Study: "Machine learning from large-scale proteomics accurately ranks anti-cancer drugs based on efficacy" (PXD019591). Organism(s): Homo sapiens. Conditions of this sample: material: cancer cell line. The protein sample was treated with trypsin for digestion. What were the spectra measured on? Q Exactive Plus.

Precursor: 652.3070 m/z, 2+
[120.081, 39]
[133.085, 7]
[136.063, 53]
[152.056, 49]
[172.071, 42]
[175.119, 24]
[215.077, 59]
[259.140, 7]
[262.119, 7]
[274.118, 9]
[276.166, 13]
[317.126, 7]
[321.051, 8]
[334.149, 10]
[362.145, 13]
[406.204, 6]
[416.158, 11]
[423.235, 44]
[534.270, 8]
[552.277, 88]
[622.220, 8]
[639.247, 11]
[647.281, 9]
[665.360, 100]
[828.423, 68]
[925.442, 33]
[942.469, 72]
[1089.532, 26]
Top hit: [Carbamyl]-GNFNYIEFTR 90%
Chemical formula: C59H82N16O18; Monoisotopic mass: 1302.5993 Da; Matched intensity: 77%; Cleavages seen: 8 of 9; Order not fixed by the main ion series: G1-N2
Peak annotations: y(1) +R at 175.119, y(2) +T at 276.166, y(3) +F at 423.235, y(4) +E at 552.277, y(5) +I at 665.360, y(6) +Y at 828.423, y(7) +N at 942.469, y(8) +F at 1089.532, b(2) +[Carbamyl]-GN at 215.077, b(3) +F at 362.145, b(5) +NY at 639.247, y(2)-NH3 at 259.140, y(3)-NH3 at 406.204, y(4)-H2O at 534.270, y(7)-NH3 at 925.442, b(5)-NH3 at 622.220, a(3) at 334.149, internal-NF at 262.119, imm(F) at 120.081